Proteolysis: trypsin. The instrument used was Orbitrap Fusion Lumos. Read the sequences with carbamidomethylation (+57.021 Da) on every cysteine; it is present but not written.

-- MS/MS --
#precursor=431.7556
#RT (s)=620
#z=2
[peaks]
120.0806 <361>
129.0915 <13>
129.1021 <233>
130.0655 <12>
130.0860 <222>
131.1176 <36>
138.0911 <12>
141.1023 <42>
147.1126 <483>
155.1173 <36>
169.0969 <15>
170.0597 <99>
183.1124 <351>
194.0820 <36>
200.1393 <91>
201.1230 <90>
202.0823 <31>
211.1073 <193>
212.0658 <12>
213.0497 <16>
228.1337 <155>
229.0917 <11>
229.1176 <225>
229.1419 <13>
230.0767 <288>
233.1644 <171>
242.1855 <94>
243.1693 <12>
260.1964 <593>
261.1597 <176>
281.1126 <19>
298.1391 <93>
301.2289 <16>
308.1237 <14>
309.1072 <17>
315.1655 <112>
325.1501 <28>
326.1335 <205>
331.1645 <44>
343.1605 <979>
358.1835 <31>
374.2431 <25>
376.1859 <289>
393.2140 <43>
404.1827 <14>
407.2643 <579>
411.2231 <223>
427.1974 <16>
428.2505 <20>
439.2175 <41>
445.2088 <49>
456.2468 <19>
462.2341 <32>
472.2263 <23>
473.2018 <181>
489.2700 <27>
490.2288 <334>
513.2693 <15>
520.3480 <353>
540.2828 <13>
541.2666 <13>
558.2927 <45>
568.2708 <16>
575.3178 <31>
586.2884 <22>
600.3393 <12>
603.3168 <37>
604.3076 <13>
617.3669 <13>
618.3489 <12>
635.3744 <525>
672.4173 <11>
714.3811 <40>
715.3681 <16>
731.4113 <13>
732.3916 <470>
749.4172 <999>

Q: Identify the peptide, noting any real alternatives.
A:
1) LNDLFLK 0.99

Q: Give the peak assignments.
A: 120.0806 -> imm. F, 129.1021 -> y1-18, 130.0860 -> y1-17, 147.1126 -> y1, 200.1393 -> a2, 201.1230 -> int(DL-28), 202.0823 -> int(ND-28), 211.1073 -> b2-17, 228.1337 -> b2, 229.1176 -> int(DL), 230.0767 -> int(ND), 233.1644 -> int(LF-28), 242.1855 -> y2-18, 243.1693 -> y2-17, 260.1964 -> y2, 261.1597 -> int(LF), 315.1655 -> a3, 325.1501 -> b3-18, 326.1335 -> b3-17, 343.1605 -> b3, 374.2431 -> int(LFL), 376.1859 -> int(DLF), 407.2643 -> y3, 428.2505 -> a4, 439.2175 -> b4-17, 456.2468 -> b4, 489.2700 -> int(DLFL), 490.2288 -> int(NDLF), 520.3480 -> y4, 575.3178 -> a5, 586.2884 -> b5-17, 603.3168 -> b5, 617.3669 -> y5-18, 618.3489 -> y5-17, 635.3744 -> y5, 731.4113 -> y6-18, 732.3916 -> y6-17, 749.4172 -> y6

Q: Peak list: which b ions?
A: b2, b3, b4 and b5.

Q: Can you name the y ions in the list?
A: y1, y2, y3, y4, y5 and y6.

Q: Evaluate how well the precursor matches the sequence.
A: +0.7 ppm, based on a calculated m/z of 431.7553.

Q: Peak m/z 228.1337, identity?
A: The identity of the m/z 228.1337 peak is b2: the first 2 residues (LN), charge 1+.